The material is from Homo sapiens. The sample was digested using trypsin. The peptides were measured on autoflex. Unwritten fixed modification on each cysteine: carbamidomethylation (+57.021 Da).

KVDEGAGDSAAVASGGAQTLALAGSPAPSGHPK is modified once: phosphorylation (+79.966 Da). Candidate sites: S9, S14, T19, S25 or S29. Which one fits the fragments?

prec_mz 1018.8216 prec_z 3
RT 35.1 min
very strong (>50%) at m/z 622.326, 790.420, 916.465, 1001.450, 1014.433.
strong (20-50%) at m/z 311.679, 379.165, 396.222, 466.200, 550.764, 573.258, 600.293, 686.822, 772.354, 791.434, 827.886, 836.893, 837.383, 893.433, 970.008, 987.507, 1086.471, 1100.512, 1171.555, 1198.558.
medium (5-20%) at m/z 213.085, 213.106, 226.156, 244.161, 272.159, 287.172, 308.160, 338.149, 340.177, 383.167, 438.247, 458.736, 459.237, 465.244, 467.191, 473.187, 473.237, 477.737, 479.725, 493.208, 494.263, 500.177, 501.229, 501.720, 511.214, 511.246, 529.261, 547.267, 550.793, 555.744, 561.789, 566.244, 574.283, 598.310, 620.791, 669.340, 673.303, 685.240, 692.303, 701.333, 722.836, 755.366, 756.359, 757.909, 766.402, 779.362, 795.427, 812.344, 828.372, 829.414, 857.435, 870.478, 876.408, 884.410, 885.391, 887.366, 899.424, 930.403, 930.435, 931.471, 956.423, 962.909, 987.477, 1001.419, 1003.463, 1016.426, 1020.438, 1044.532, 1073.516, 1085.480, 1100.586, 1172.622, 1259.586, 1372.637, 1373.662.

Looking at y6 at 622.326 and y8 at 790.420, the match is with S25, not with S29. What is seen for b19^2 at 836.893, y10 at 1014.433 and y12 at 1198.558 fits S25 and does not fit T19. What is seen for b19^2 at 836.893, y10 at 1014.433 and y12 at 1198.558 fits S25 and does not fit S14. S25 carries the modification: KVDEGAGDSAAVASGGAQTLALAGS(+79.97)PAPSGHPK.

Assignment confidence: confident
Annotated peaks: 226.156: y2-18, 244.161: y2, 438.247: y4, 458.736: y10-98^2, 459.237: y10-98^2+i, 494.263: y11-98^2, 501.229: b11^2, 511.246: b5-18, 529.261: b5, 550.764: b12^2, 550.793: y12-98^2, 600.293: b6, 620.791: b14-18^2, 622.326: y6, 686.822: b16^2, 772.354: b8, 790.420: y8, 827.886: b19-18^2, 828.372: b19-17^2, 836.893: b19^2, 893.433: b20^2, 916.465: y10-98, 930.403: b10, 987.507: y11-98, 1001.450: b11, 1014.433: y10, 1085.480: y11, 1100.512: b12, 1100.586: y12-98, 1171.555: b13, 1198.558: y12, 1372.637: b16